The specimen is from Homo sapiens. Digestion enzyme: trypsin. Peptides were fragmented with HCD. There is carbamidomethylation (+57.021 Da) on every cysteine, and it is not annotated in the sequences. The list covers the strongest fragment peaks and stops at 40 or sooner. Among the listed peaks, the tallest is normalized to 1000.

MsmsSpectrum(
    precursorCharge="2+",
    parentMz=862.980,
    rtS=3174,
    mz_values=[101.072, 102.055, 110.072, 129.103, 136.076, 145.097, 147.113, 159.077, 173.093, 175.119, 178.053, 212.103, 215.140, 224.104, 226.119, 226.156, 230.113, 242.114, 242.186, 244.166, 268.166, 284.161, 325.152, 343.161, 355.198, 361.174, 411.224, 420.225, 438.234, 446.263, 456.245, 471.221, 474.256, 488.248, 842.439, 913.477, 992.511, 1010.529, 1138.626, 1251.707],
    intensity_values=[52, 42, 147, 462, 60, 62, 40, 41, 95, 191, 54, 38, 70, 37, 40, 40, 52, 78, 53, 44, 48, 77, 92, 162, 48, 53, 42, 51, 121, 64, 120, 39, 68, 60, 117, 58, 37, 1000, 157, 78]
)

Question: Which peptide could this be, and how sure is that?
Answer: TASTLLKPAPSGLPSER
Reliability: confident, 99%

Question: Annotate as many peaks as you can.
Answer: y1 +R = 175.119; y4 +PSE = 488.248; y8 = 842.439; y9 +A = 913.477; y10 +P = 1010.529; y11 +K = 1138.626; y12 +L = 1251.707; b2 +TA = 173.093; b4 +ST = 361.174; b5 +L = 474.256; y4-NH3 = 471.221; y10-H2O = 992.511; b3-H2O = 242.114; b4-H2O = 343.161; b5-H2O = 456.245; a2 = 145.097; a5 = 446.263; internal-AS = 159.077; internal-TL = 215.140; internal-KP = 226.156; internal-LK = 242.186; internal-GLP = 268.166; internal-PSGL = 355.198; imm(E) = 102.055

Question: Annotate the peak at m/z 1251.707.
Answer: Peak m/z 1251.707 -> y12: the last 12 residues (LKPAPSGLPSER), charge 1+.

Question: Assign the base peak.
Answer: The signal at m/z 1010.529 corresponds to y10, namely the last 10 residues (PAPSGLPSER), charge 1+.